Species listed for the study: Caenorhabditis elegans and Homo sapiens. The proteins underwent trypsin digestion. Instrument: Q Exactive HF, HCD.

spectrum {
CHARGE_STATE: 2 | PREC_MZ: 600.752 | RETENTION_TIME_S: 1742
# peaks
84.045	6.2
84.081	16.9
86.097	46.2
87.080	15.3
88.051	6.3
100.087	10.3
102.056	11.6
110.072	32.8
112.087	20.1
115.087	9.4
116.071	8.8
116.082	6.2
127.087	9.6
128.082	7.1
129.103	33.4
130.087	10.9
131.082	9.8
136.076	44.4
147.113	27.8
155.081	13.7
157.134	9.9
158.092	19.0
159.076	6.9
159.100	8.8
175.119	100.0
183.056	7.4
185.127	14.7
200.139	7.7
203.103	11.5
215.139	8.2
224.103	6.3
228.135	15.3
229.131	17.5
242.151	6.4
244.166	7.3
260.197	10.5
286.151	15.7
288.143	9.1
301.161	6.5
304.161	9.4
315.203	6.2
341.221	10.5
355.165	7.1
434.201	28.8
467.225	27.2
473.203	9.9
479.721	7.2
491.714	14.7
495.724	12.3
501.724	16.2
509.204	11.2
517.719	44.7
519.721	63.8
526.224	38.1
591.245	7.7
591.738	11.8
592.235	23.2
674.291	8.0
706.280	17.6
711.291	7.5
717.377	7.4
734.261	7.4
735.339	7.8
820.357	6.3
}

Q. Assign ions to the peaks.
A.
y1: 175.119
y2: 304.161
y3: 467.225
y5: 711.291
y6 2+: 434.201
y7 2+: 491.714
y1-NH3: 158.092
y2-H2O: 286.151
precursor-H2O 2+: 591.738
precursor-NH3 2+: 592.235
imm(E-H2O): 84.045
imm(E): 102.056
imm(R-NH3): 112.087
imm(Y): 136.076

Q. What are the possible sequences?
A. W(+31.99)DREDYER
Assignment confidence: probable, 90%

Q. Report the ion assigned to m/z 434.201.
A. The annotation at m/z 434.201 is y6 2+, which stands for the last 6 residues (REDYER), charge 2+.

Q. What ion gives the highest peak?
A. It is y1 at m/z 175.119: the last residue (R), charge 1+.

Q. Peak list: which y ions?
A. y1, y2, y3, y5, y6 and y7.